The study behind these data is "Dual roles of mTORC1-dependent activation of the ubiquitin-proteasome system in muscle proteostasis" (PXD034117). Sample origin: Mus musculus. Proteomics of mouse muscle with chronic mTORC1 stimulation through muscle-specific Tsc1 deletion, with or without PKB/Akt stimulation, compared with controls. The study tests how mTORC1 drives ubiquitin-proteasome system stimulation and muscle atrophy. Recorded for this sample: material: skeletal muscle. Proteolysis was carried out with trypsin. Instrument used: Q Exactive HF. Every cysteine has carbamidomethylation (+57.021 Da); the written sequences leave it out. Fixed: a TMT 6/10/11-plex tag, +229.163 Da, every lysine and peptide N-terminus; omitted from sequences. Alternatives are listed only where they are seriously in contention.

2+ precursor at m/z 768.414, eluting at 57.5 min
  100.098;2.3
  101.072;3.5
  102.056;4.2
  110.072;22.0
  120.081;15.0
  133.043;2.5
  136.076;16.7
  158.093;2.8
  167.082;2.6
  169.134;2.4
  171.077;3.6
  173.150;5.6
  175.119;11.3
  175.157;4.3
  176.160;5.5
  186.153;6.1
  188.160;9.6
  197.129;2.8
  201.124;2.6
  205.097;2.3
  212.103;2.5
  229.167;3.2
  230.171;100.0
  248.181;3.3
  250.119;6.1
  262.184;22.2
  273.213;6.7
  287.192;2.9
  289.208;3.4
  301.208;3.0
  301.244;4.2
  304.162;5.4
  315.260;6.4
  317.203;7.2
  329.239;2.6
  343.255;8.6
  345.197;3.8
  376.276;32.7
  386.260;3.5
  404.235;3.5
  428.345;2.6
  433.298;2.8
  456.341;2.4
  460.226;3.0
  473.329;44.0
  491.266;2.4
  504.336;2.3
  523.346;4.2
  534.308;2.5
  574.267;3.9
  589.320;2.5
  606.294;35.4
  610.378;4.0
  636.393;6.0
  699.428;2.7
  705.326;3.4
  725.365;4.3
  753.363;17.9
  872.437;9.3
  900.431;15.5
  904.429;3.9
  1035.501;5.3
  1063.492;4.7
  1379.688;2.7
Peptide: SSSDFFYPK
Confidence: 99%
Modified residues: only the fixed ones | Chemical formula: C67[13C]8H108N12[15N]2O20 | Explained intensity: 59% | Cleavages seen: 8 of 8 | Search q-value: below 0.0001 | Protein match: Actin-binding LIM protein 1 (Ablim1, Q8K4G5) | Position in protein: 354-362 | Organism: Mus musculus | Order not fixed by the main ion series: none
Identified fragments:
ion	m/z
imm(F)	120.081
imm(Y)	136.076
intact tag	230.171
a1	289.208
b1	317.203
y1	376.276
b2	404.235
y2	473.329
b3	491.266
b4	606.294
y3	636.393
a5	725.365
b5	753.363
a6	872.437
b6	900.431
a7	1035.501
b7	1063.492